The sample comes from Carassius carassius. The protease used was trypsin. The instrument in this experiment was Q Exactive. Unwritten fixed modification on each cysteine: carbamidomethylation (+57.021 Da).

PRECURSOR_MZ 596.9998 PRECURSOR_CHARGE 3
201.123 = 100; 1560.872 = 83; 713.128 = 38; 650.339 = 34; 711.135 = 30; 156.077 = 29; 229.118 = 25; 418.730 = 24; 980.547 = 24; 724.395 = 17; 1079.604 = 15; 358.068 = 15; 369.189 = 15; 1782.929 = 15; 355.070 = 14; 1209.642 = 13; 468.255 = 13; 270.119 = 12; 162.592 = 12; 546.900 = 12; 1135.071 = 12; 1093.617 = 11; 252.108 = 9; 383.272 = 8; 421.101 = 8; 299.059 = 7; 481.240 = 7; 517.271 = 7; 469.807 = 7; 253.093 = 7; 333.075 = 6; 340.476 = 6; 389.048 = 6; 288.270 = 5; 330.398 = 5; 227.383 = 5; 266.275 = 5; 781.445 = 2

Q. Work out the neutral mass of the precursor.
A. The calculation (m/z − 1.00728) × 3 returns 1787.978 Da.

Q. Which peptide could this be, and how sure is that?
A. DILLRPELEEIVVNH
Estimated probability: 99%

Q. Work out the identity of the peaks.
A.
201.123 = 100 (a_2); 1560.872 = 83 (y_13); 713.128 = 38 (none); 650.339 = 34 (none); 711.135 = 30 (none); 156.077 = 29 (y_1); 229.118 = 25 (b_2); 418.730 = 24 (none); 980.547 = 24 (none); 724.395 = 17 (y_12^2); 1079.604 = 15 (b_9); 358.068 = 15 (none); 369.189 = 15 (y_3); 1782.929 = 15 (none); 355.070 = 14 (none); 1209.642 = 13 (none); 468.255 = 13 (y_4); 270.119 = 12 (y_2); 162.592 = 12 (none); 546.900 = 12 (none); 1135.071 = 12 (none); 1093.617 = 11 (none); 252.108 = 9 (y_2-18); 383.272 = 8 (none); 421.101 = 8 (none); 299.059 = 7 (none); 481.240 = 7 (none); 517.271 = 7 (none); 469.807 = 7 (none); 253.093 = 7 (y_2-17); 333.075 = 6 (none); 340.476 = 6 (none); 389.048 = 6 (none); 288.270 = 5 (none); 330.398 = 5 (none); 227.383 = 5 (none); 266.275 = 5 (none); 781.445 = 2 (none)

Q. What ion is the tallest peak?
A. The signal at m/z 201.123 is annotated a_2: the first 2 residues (DI), charge 1+, minus CO.

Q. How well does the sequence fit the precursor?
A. Theoretical m/z 597.0000; mass error -0.3 ppm.